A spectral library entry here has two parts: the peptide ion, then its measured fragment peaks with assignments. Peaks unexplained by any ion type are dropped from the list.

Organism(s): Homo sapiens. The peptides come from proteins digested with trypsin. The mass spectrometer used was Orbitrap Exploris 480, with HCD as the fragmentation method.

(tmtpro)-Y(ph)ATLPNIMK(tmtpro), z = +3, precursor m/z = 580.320
136.076 8 Y immonium
184.108 34 int PN-CO
212.103 83 int PN
216.042 11 Y(ph) immonium
305.214 15 tag ion
325.187 24 int LPN
451.320 87 y1
453.774 7 y5++
548.244 20 b1
582.360 100 y2
591.286 7 a2
619.281 23 b2
692.333 12 a3
695.444 36 y3
702.318 77 b3-H2O
720.328 52 b3
805.417 33 a4
809.487 19 y4
815.402 44 b4-H2O
833.412 58 b4
906.540 5 y5
1044.509 7 b6
Assignment confidence: confident, 99%

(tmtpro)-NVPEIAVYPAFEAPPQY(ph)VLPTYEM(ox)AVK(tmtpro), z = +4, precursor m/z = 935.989
136.075 45 Y immonium
169.097 19 int PA
226.118 8 int PQ
316.165 15 int PAF
419.257 16 b1
445.208 20 int PAFE
451.319 100 y1
469.147 8 int PQY(ph)
516.245 10 int PAFEA
518.325 67 b2
550.388 43 y2
566.200 25 int PPQY(ph)
568.217 8 int PQY(ph)V
621.425 36 y3
629.837 13 y8++
665.269 40 int PPQY(ph)V
681.301 10 int PQY(ph)VL
704.462 10 y4-CH4SO
744.420 82 b4
768.460 12 y4
778.352 65 int PPQY(ph)VL
857.504 25 b5
928.541 69 b6
986.511 14 y14-CH4SO++
987.012 20 y14-CH4SO++ iso1
1018.509 13 y14++
1019.011 21 y14++ iso1
1027.609 62 b7
1190.672 44 b8
1194.667 21 y8-CH4SO
1258.667 21 y8
Assignment confidence: confident, 98%

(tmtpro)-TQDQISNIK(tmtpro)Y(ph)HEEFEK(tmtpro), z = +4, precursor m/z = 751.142
101.071 14 Q immonium
110.071 55 H immonium
216.042 19 Y(ph) immonium
305.214 48 tag ion
406.262 29 b1
451.320 64 y1
534.321 22 b2
561.791 17 y6++
580.362 42 y2
649.348 83 b3
727.431 44 y3
746.891 15 parent-NH3++++
747.138 26 parent-NH3++++ iso1
759.047 22 b13+++
777.406 100 b4
818.979 30 b9++
856.474 40 y4
890.491 29 b5
899.456 16 y8++
940.493 16 b10++
985.516 46 y5
1056.536 24 y11++
1091.565 21 b7
1122.574 20 y6
1204.649 16 b8
Assignment confidence: confident, 99%